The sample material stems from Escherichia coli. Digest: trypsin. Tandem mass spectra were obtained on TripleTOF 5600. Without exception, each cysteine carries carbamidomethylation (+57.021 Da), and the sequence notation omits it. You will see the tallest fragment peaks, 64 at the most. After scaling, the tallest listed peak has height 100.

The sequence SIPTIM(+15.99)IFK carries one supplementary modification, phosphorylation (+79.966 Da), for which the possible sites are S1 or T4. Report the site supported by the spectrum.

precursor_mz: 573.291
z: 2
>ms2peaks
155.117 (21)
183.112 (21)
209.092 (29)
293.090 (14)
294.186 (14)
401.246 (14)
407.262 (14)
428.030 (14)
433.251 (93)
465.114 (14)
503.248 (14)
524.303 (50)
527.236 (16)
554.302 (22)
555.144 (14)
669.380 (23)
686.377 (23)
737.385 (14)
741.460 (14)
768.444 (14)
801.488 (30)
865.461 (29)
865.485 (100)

When tested against y7++ at 433.251, y6 at 768.444 and y7 at 865.485, the placement at S1 holds and the placement at T4 does not. S1 bears the modification, and the peptide is S(+79.97)IPTIM(+15.99)IFK.

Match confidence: 0.90
Fragment matches: b2-H3PO4 183.112; y2 294.186; y3 407.262; y7++ 433.251; parent-H3PO4++ 524.303; y4 554.302; y6 768.444; y7-CH4SO 801.488; y7 865.485